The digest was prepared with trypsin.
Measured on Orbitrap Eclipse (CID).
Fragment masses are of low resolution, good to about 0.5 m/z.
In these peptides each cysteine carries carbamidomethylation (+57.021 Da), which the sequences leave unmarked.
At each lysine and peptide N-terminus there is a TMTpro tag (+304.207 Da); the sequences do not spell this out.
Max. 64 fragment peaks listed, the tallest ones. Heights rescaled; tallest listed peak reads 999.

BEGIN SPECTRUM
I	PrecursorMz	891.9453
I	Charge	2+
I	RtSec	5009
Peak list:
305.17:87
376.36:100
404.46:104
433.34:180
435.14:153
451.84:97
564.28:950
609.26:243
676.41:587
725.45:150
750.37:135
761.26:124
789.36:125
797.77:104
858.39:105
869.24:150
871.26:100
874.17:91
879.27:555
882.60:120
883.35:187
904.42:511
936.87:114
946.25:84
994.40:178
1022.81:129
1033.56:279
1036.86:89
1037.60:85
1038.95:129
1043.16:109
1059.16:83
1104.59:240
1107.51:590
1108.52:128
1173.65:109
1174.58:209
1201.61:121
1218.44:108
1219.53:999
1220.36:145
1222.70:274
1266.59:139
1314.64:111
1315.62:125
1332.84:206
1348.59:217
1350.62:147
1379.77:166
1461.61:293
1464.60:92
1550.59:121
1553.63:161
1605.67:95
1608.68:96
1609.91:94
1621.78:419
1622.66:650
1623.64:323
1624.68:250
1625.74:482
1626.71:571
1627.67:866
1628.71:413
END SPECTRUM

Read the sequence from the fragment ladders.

For the precursor at m/z 891.9453 in charge state 2+, the neutral mass is 1781.876 Da.

y ladder as read from the C-terminus, with water plus a proton (19.018) as the base:
y? 435.14: +416.12 = a gap, left open
y? 564.28: +129.14 = E
y? 750.37: +186.09 = a gap (could be W, or A + D, or E + G, or S + V, in either order)
y? 879.27: +128.90 = E
y? 994.40: +115.13 = D
y? 1107.51: +113.11 = L/I
y? 1222.70: +115.19 = D
y? 1350.62: +127.92 = Q
Delta (MH+ - last y): 432.26 = Q with the terminal +304.21

Reading from the N-terminal end, the b series starts at a proton (1.007):
b1 433.34: +432.33 = Q with the terminal +304.21
b3 676.41: +243.07 = a gap (could be D + Q, or E + N, or G + W, or R + S, in either order)
b4 789.36: +112.95 = L/I
b5 904.42: +115.06 = D
b6 1033.56: +129.14 = E
b7 1104.59: +71.03 = A
b8 1219.53: +114.94 = D
b9 1348.59: +129.06 = E
b10 1461.61: +113.02 = L/I
b11 1608.68: +147.07 = F
From the last b ion to the whole peptide (MH+ - H2O): 156.19 = R

The match is QQDLDEADELFR (calculated mass 1781.876 Da). Caveat: nothing in these steps tells L from I.

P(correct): 0.99
Fragment ions:
| m/z | ion |
|---|---|
| 435.14 | y3 +LFR |
| 564.28 | y4 +E |
| 750.37 | y6 +AD |
| 879.27 | y7 +E |
| 994.40 | y8 +D |
| 1107.51 | y9 +L |
| 1222.70 | y10 +D |
| 1350.62 | y11 +Q |
| 433.34 | b1 +Q |
| 676.41 | b3 +QD |
| 789.36 | b4 +L |
| 904.42 | b5 +D |
| 1033.56 | b6 +E |
| 1104.59 | b7 +A |
| 1219.53 | b8 +D |
| 1348.59 | b9 +E |
| 1461.61 | b10 +L |
| 1608.68 | b11 +F |
| 305.17 | y2-NH3 |
| 1201.61 | b8-H2O |
| 1108.52 | y9 isotope |
| 1220.36 | b8 isotope |